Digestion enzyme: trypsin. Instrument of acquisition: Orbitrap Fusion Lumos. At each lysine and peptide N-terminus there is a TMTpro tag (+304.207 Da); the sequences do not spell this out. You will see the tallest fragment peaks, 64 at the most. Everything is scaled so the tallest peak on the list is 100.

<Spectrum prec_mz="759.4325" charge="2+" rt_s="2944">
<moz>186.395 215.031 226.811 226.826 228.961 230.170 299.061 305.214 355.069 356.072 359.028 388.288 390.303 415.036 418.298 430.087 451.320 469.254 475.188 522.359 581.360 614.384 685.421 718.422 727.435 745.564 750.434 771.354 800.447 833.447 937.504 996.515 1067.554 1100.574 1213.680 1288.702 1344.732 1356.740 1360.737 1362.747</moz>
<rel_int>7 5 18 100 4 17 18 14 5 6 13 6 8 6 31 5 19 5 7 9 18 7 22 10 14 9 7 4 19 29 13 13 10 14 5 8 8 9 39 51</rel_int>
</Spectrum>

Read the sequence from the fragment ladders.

The neutral mass of the precursor (m/z 759.4325, 2+) is 1516.850 Da.

y ladder from the C-terminus, baseline water + proton = 19.018:
y1 451.320: +432.302 = K(+304.21)
y2 522.359: +71.039 = A
y3 685.421: +163.062 = Y
y4 800.447: +115.026 = D
y5 937.504: +137.057 = H
y6 1100.574: +163.070 = Y
Taking the last y ion from MH+ leaves 417.28 = L/I with the terminal +304.21

b ions read from the N-terminal end; the starting point is a proton (1.007):
b1 418.298: +417.291 = L/I with the terminal +304.21
b2 581.360: +163.062 = Y
b3 718.422: +137.062 = H
b4 833.447: +115.025 = D
b5 996.515: +163.068 = Y
b6 1067.554: +71.039 = A
What remains between the final b ion and the whole peptide (MH+, less water)? 432.29 = K(+304.21)

The matched peptide reads LYHDYAK and has a calculated mass of 1516.854 Da. Note that the steps do not separate L from I.

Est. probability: 0.99
Assignments:
451.320: y1
522.359: y2
685.421: y3
800.447: y4
937.504: y5
469.254: y5(2+)
1100.574: y6
418.298: b1
581.360: b2
718.422: b3
833.447: b4
996.515: b5
1067.554: b6
390.303: a1
750.434: precursor-H2O(2+)
305.214: tag ion